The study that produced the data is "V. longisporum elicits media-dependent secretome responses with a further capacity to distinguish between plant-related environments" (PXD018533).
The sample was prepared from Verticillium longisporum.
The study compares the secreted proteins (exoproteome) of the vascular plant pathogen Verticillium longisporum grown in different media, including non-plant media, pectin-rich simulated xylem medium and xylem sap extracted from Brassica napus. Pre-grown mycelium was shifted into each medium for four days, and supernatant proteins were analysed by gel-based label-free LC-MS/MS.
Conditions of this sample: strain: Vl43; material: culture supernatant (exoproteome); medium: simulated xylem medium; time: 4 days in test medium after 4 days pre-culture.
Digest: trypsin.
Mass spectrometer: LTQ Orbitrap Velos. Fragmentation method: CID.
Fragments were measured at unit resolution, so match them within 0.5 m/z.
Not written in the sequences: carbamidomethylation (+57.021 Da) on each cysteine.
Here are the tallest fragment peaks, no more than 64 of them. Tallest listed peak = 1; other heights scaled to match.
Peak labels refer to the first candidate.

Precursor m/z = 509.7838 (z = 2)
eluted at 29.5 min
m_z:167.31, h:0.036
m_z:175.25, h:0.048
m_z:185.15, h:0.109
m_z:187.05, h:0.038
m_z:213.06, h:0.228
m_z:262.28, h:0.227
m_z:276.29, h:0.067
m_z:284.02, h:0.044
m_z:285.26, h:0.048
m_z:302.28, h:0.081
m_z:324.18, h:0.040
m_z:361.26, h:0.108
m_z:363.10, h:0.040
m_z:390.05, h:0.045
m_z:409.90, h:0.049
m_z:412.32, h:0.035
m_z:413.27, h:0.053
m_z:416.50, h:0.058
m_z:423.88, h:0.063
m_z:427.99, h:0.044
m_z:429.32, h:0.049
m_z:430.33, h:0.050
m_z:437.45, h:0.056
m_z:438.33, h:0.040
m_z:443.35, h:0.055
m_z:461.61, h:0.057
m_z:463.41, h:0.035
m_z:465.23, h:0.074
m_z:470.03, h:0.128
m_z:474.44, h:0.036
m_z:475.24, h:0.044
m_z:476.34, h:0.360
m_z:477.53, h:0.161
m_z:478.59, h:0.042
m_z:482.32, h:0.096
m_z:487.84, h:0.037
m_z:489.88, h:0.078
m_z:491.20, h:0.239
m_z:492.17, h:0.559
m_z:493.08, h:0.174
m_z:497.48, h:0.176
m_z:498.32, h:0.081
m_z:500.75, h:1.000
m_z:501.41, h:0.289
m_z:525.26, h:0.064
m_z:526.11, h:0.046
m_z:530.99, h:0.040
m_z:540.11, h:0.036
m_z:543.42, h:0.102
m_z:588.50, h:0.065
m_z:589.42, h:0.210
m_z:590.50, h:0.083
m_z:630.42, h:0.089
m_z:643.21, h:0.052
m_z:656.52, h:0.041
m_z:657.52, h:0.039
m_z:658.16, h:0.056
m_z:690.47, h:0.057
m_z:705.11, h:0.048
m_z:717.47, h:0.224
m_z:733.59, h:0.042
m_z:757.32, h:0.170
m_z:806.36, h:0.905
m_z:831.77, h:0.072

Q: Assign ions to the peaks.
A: {"a2": 185.15, "b2": 213.06, "y2": 276.29, "b4-H2O": 413.27, "precursor-H2O^2": 500.75, "b6": 630.42, "y7": 806.36}

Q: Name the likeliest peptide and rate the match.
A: {"LVSMQAIEK": "good, 85%"}

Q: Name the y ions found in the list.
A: y2 and y7.

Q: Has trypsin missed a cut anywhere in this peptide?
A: None.